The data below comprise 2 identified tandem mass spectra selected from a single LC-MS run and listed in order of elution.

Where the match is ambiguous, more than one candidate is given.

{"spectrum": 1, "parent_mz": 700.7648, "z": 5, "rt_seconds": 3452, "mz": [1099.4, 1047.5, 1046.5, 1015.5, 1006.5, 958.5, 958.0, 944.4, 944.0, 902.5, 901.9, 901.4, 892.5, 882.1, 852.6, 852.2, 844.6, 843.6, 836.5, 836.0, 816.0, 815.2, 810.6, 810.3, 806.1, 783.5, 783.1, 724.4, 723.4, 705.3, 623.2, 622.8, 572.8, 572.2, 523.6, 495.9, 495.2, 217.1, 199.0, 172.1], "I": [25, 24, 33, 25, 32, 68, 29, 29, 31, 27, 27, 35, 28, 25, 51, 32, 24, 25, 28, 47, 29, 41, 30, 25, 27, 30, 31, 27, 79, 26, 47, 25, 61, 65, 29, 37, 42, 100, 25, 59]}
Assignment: MIKNFDRENVRIPGMLIIDTPGHESFSNLR [0.90]
Molecular formula: C153H247N45O45S2; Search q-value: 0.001; Protein's organism: Homo sapiens
Annotation:
217.1	a2
723.4	y6
958.5	b16^2
572.2	y10^2
852.6	y7
836.0	b14^2
495.2	y8^2
901.4	b15^2
1046.5	y9
944.0	y17^2
892.5	b15-18^2
724.4	y6 iso1
705.3	y6-18
622.8	y11^2
1047.5	y9 iso1

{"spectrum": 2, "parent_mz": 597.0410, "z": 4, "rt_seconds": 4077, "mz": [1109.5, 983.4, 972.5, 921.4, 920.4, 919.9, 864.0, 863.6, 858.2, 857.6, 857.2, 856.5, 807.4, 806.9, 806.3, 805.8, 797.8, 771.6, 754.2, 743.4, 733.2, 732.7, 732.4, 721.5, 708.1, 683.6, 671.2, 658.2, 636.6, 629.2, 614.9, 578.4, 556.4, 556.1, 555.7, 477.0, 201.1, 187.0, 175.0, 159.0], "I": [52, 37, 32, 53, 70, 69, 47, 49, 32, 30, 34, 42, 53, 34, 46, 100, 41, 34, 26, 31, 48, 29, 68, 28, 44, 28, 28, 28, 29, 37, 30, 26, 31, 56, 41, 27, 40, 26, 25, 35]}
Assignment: AAEFKIDFPTRHDWDSFFR [0.98]
Molecular formula: C112H153N29O30; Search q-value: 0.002; Protein's organism: Homo sapiens
Annotation:
805.8	y12^2
920.4	y14^2
732.4	y11^2
556.1	y4
1109.5	y8
863.6	y13^2
159.0	W immonium
972.5	y7
671.2	y5
683.6	y10^2
175.0	y1

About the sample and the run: Species: Homo sapiens. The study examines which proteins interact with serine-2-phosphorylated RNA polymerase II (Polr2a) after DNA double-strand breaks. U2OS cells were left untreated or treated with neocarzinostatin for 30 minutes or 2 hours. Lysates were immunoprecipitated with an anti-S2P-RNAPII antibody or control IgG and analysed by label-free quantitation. Sample conditions: strain: U2OS; material: cell lysate immunoprecipitate; treatment: neocarzinostatin; time: 2 h; antibody: control IgG; extract: immunoprecipitation, on-bead digestion. The peptides come from proteins digested with trypsin. Instrument: Orbitrap Fusion Lumos (fragmentation by HCD). MS2 resolution: low (0.5 m/z tolerance).